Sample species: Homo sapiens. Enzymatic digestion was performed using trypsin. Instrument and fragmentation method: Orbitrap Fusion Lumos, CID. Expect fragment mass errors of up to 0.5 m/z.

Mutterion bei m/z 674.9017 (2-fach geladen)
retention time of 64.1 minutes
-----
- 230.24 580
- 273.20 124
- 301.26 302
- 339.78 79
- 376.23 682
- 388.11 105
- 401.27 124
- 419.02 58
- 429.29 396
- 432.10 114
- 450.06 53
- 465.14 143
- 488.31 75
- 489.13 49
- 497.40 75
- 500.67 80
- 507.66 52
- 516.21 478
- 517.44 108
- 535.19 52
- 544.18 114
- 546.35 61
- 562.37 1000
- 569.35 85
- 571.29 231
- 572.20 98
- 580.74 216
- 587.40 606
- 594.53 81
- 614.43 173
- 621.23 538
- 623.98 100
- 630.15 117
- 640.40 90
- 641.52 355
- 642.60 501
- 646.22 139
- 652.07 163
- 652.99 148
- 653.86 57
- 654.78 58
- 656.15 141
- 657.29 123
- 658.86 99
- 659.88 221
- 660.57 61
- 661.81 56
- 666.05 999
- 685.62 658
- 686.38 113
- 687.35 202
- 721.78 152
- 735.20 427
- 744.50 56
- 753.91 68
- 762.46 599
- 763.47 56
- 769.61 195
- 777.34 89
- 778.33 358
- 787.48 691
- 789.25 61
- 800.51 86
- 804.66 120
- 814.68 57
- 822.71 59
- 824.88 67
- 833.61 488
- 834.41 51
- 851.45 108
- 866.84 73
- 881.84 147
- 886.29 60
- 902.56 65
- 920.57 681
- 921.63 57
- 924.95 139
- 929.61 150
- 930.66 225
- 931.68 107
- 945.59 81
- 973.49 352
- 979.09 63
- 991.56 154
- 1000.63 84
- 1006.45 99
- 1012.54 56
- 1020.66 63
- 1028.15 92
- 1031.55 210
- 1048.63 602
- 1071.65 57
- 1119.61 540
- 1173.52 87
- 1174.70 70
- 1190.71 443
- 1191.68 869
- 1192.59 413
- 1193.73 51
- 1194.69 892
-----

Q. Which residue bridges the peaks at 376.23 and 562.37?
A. Difference 186.14, in line with tryptophan (W) (residue mass 186.08).

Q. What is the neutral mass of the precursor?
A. Result 1347.789 Da; calc: (m/z − 1.00728) × 2.

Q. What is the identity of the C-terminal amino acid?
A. Lysine, symbol K.

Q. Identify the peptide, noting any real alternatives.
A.
1) [+229.1629]-AQSASLWK[+229.1629]: 99%

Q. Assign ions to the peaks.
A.
273.20,a1
301.26,b1
376.23,y1
401.27,a2
429.29,b2
488.31,a3
516.21,b3
562.37,y2
569.35,b4-H2O
587.40,b4
666.05,p-H2O²⁺
744.50,y4-H2O
762.46,y4
763.47,y4 13C
787.48,b6
833.61,y5
834.41,y5 13C
902.56,y6-H2O
920.57,y6
921.63,y6 13C
945.59,a7
973.49,b7
1048.63,y7

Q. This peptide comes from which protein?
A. Integrator complex subunit 9 (INTS9, Q9NV88), residues 150 to 157.

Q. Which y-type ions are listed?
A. y1, y2, y4, y5, y6 and y7.

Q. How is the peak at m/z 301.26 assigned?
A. m/z 301.26 is due to b1, that is, the first residue (A), charge 1+.